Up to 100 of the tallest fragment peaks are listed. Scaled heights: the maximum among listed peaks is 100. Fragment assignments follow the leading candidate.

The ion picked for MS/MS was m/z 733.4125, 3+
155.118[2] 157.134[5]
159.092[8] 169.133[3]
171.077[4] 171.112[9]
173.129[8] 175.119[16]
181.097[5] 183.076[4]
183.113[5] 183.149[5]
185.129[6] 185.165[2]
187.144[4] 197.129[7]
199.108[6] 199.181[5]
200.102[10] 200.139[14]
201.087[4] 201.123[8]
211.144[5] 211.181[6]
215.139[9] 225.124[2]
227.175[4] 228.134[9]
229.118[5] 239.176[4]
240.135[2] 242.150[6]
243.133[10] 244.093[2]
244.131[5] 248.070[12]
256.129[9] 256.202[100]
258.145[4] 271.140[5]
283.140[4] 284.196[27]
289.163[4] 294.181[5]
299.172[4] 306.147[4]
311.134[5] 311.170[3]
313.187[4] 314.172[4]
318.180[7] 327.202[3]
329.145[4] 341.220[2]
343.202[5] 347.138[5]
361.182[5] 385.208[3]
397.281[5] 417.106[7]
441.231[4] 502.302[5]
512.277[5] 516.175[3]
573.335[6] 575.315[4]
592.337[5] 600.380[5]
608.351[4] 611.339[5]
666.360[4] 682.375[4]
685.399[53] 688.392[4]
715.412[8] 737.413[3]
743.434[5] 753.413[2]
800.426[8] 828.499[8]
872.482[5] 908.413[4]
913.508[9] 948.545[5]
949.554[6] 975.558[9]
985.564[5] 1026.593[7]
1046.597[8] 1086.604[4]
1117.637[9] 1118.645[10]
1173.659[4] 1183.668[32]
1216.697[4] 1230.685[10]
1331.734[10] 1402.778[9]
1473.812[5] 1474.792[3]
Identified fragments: 175.119 = y1 +R | 361.182 = y3 +GE | 181.097 = y3^2+ | 685.399 = y6 +PVK | 343.202 = y6^2+ | 800.426 = y7 +D | 913.508 = y8 +L | 1026.593 = y9 +L | 1173.659 = y10 +F | 1230.685 = y11 +G | 1331.734 = y12 +T | 666.360 = y12^2+ | 1402.778 = y13 +A | 1473.812 = y14 +A | 737.413 = y14^2+ | 171.112 = b1 +[Carbamidomethyl]-L | 284.196 = b2 +L | 397.281 = b3 +L | 256.202 = a2 | 244.131 = internal AAT | 271.140 = internal AQA | 306.147 = internal TGF | 311.134 = internal EAQ-H2O | 314.172 = internal LEA | 318.180 = internal GFL | 329.145 = internal EAQ
Matches:
1. [Carbamidomethyl]-LLLEAQAATGFLLDPVKGER | 0.85
Mods: carbamidomethylation on the N-terminus; Formula: C99H164N26O30; Calculated mass: 2197.2107 Da; Share of listed intensity explained: 43%; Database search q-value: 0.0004; From protein: Plectin (PLEC, Q15149); Residues: 3859-3878; Measured neutral mass: 2197.216 Da; Residues the ladder does not order: E4-Q6, P15-K17, G18-E19

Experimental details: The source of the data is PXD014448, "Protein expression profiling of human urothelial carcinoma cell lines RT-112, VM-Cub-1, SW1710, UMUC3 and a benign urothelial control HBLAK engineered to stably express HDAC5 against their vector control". Derived from Homo sapiens. Recorded for this sample: strain: VM-CUB-1; material: cultured cells; genotype: empty vector control; health: urothelial carcinoma; medium: DMEM GlutaMAX with 10% fetal calf serum. Proteins were digested with trypsin. Tandem mass spectra were obtained on Q Exactive by means of HCD fragmentation.